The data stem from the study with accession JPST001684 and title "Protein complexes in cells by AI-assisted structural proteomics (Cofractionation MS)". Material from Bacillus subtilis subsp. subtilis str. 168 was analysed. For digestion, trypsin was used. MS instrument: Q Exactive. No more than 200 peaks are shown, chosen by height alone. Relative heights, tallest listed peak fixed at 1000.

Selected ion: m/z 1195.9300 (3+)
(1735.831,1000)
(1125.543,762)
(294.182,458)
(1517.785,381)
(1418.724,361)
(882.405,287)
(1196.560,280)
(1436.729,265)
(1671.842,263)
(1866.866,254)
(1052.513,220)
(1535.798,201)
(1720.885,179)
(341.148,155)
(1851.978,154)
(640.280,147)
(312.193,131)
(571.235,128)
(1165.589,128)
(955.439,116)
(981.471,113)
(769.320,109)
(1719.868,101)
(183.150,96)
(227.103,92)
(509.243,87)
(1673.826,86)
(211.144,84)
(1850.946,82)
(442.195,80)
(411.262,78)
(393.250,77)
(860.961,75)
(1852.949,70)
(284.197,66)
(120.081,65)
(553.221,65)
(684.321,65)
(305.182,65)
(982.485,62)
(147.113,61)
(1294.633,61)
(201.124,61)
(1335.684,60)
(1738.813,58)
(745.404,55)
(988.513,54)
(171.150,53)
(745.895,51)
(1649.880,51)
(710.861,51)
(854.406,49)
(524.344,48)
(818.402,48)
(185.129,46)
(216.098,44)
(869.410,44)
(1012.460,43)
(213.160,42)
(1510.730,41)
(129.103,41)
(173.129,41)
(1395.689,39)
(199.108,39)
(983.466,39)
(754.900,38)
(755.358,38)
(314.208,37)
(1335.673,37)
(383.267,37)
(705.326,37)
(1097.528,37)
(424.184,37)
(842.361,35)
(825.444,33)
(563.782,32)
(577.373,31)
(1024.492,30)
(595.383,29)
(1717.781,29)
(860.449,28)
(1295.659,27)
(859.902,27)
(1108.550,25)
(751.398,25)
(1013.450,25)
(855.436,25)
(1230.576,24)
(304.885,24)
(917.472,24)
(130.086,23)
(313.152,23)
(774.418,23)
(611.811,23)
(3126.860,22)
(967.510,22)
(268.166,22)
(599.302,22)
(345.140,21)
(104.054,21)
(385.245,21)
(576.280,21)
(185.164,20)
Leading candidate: TGGNFNNHIGLPLTVLAMPENTEIAVLEMGM[Oxidation]SAK (fairly confident, 90%) / TGGNFNNHIGLPLTVLAMPENTEIAVLEM[Oxidation]GMSAK (doubtful, 5%)
PTMs: oxidation on M31 | Elemental formula: C155H253N41O50S3 | Precursor error: +0.1 ppm | Bond coverage: 23 of 33 | Protein: UDP-N-acetylmuramoyl-tripeptide--D-alanyl-D-alanine ligase (murF, P96613) | Protein positions: 137-170 | Taxon: Bacillus subtilis | Neutral mass: 3584.768 Da | Order not fixed by the main ion series: T1-G3, N4-H8, L16-A17, P19-E20, G30-M31, S32-A33
Fragment assignments (best match): 1735.831 (y16), 1125.543 (b11), 294.182 (internal-PLT-H2O), 1517.785 (b15-H2O), 1418.724 (b14-H2O), 882.405 (y8), 1436.729 (b14), 1866.866 (y17), 1052.513 (y10), 1535.798 (b15), 341.148 (internal-PEN), 640.280 (y6), 312.193 (internal-PLT), 571.235 (internal-PENTE), 1165.589 (y11), 955.439 (b9), 981.471 (y9), 769.320 (y7), 183.150 (internal-LP-CO), 227.103 (internal-PE), 509.243 (y5), 211.144 (internal-LP), 1850.946 (b18), 442.195 (internal-PENT), 411.262 (internal-PLTV), 284.197 (internal-IGL), 120.081 (imm. F), 684.321 (internal-PENTEI), 305.182 (y3), 147.113 (y1), 1294.633 (y12), 201.124 (y2-NH3), 1335.684 (b13), 988.513 (y10-CH4SO), 524.344 (internal-PLTVL), 185.129 (internal-LA), 216.098 (b3), 1012.460 (b10), 213.160 (internal-VL), 129.103 (y1-H2O), 1395.689 (y13), 199.108 (internal-PE-CO), 755.358 (y14++), 314.208 (internal-LTV), 705.326 (y7-CH4SO), 842.361 (b8), 595.383 (internal-PLTVLA), 859.902 (y16-NH3++), 917.472 (b18-NH3++), 130.086 (y1-NH3), 611.811 (b12++), 268.166 (internal-GLP), 345.140 (internal-ENT), 104.054 (imm. M), 385.245 (internal-TVLA), 576.280 (y6-CH4SO), 185.164 (internal-VL-CO)